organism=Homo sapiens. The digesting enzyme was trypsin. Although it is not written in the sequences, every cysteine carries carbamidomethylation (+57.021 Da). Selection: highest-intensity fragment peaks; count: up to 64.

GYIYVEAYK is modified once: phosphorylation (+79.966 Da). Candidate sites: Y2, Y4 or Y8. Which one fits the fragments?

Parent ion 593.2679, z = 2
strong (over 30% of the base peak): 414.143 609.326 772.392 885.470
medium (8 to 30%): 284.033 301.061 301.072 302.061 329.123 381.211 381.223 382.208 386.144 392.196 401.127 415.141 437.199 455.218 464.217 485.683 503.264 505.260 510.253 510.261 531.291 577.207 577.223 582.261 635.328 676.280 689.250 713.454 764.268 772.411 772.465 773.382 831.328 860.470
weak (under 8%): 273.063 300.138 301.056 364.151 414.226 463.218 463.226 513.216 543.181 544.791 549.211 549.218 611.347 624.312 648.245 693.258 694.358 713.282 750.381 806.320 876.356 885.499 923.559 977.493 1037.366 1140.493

The modification is located at Y2, i.e. GY(+79.97)IYVEAYK. Take b(3)+ at 414.143, y(6)+ at 772.392 and y(7)+ at 885.470: this evidence fits Y2 and not Y4. For y(5)+ at 609.326, y(6)+ at 772.392 and y(7)+ at 885.470, Y2 gives a match and placement on Y8 gives none.

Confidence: almost certain, 99%
Fragment annotation: y(6)+ (772.392), y(7)+ (885.470), y(5)+ (609.326), b(3)+ (414.143), y(4)+ (510.253), b(5)+ (676.280), a(3)+ (386.144), b(2)+ (301.061), b(4)+ (577.207), y(3)+ (381.211), int EAY (364.151), a(4)+ (549.211), a(2)+ (273.063), b(7)+ (876.356), int YVEA (463.218)